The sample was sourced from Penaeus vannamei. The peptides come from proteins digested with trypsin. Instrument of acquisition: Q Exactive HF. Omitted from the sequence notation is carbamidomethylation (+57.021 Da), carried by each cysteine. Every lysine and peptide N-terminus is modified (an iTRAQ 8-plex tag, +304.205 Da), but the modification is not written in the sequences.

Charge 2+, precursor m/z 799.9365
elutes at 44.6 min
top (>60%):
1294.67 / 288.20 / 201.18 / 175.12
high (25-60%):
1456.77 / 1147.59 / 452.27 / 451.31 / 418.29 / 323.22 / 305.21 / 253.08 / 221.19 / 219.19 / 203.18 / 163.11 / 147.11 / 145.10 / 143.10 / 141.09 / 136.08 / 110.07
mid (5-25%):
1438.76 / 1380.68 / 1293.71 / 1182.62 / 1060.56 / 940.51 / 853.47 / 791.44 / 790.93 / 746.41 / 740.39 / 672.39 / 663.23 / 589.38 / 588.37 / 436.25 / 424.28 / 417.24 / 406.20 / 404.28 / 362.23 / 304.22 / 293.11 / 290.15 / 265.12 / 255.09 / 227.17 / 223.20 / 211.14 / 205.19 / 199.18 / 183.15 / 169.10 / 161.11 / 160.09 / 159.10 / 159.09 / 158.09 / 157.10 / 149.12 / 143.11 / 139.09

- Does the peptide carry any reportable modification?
  No modification to report.

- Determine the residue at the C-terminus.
  Residue: arginine (R).

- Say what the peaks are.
  175.12 is y1 +R | 288.20 is y2 +I | 417.24 is y3 +E | 746.41 is y6 +SLE | 1060.56 is y9 +SNL | 1147.59 is y10 +S | 452.27 is b1 +F | 740.39 is b4 +SSN | 853.47 is b5 +L | 940.51 is b6 +S | 1182.62 is b8 +LE | 158.09 is y1-NH3 | 1294.67 is b9-NH3 | 424.28 is a1 | 790.93 is p-H2O++ | 791.44 is p-NH3++

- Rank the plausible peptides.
  FSSNLSLEEIR - 0.99

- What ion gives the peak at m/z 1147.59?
  m/z 1147.59 is identified as y10, representing the last 10 residues (SSNLSLEEIR), charge 1+.